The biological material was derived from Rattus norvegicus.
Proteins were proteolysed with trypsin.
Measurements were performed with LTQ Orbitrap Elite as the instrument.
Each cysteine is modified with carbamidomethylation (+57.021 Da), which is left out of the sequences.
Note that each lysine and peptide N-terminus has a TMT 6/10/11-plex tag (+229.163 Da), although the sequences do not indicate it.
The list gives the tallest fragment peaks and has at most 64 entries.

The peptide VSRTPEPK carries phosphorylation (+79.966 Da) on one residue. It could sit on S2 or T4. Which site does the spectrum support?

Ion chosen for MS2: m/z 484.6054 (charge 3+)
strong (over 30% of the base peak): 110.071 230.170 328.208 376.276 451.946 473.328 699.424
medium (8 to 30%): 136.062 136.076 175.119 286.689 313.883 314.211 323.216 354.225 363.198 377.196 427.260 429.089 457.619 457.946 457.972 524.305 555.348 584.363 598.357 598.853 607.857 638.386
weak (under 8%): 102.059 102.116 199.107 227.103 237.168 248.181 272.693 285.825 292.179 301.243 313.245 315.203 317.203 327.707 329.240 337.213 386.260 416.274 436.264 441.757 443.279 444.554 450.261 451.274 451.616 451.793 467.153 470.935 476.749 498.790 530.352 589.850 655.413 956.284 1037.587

The site of modification is T4; the peptide is VSRT(+79.97)PEPK. Placement on T4 fits b3(2+) at 286.689 and b2 at 416.274; placement on S2 does not.

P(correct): 0.99
Assignments: y1 (376.276); y2 (473.328); y2(2+) (237.168); y4 (699.424); b1 (329.240); b2 (416.274); b3(2+) (286.689); b4(2+) (377.196); y3-18 (584.363); b3-17 (555.348); b4-98 (655.413); b4-98(2+) (328.208); a1 (301.243); p-98(3+) (451.946); internal-PE-28 (199.107); internal-PE (227.103); whole tag (230.170)